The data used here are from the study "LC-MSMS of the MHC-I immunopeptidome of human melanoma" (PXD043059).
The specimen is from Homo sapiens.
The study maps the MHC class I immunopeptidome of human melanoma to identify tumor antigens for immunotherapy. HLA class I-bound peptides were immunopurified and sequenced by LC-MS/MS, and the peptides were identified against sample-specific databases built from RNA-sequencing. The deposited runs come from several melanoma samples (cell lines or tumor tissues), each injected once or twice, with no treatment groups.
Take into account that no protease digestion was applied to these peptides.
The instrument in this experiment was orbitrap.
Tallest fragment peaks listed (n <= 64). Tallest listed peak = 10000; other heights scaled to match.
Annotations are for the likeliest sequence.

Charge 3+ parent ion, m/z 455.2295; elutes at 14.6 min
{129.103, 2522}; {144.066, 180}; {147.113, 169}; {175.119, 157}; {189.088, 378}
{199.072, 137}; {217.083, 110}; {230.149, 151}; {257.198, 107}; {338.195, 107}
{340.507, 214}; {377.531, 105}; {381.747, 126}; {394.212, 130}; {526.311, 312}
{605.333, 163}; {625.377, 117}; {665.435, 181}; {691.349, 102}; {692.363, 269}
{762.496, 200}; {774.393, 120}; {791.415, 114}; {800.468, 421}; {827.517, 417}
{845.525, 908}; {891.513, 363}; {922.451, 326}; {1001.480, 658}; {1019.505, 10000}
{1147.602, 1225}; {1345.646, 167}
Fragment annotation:
ion	m/z
y1	175.119
y8	791.415
y9	922.451
y10	1019.505
y10^3	340.507
y11	1147.602
b2	217.083
b10	1001.480
y8-NH3	774.393
b2-H2O	199.072
a2	189.088
int TK	230.149
Suggested sequence: DTKPMGRSGATSR
Estimated probability: 99%
PTMs: none | Chemical formula: C53H94N20O20S | Precursor mass error: -0.5 ppm | Explained intensity: 66% | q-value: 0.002 | Species: Homo sapiens